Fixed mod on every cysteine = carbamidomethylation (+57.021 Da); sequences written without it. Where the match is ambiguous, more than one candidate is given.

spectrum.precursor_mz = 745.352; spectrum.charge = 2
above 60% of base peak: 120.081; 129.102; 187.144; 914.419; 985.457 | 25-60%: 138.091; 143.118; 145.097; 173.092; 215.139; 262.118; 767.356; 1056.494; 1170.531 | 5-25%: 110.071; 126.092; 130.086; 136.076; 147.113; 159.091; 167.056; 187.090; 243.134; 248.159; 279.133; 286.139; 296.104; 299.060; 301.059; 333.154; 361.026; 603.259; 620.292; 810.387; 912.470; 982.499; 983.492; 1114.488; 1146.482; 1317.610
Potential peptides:
1. TAFNAAFFNEETK, 99%
Chemical formula: C68H96N16O22; Intensity explained: 55%; Bond coverage: 9 of 12; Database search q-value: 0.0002; Protein match: alpha-L-rhamnosidase (Fjoh_4085, A5FCH3); Taxon: Flavobacterium johnsoniae
Annotation: 120.081 = F immonium, 129.102 = y1-H2O+, 130.086 = y1-NH3+, 145.097 = a2+, 147.113 = y1+, 173.092 = b2+, 248.159 = y2+, 262.118 = int(FN), 333.154 = int(AFN), 603.259 = y5-NH3+, 620.292 = y5+, 767.356 = y6+, 914.419 = y7+, 985.457 = y8+, 1056.494 = y9+, 1170.531 = y10+, 1317.610 = y11+

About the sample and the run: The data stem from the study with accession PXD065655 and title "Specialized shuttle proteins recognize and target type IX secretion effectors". Source organism: Flavobacterium johnsoniae. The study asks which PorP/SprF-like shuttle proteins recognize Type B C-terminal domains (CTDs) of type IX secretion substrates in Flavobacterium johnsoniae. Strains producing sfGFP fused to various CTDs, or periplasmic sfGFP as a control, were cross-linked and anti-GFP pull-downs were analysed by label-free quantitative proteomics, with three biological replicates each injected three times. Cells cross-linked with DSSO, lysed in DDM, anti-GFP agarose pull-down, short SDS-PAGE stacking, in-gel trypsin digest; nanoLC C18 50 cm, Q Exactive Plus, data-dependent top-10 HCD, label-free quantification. Conditions of this sample: strain: CJ1827 (streptomycin-resistant derivative of ATCC 17061); material: cell lysate; medium: Casitone Yeast Extract (CYE); extract: anti-GFP co-immunoprecipitation after DSSO cross-linking. The digest was prepared with trypsin. MS used: Q Exactive Plus. Fragment m/z values are singly charged equivalents where a charge could be assigned, and as recorded otherwise.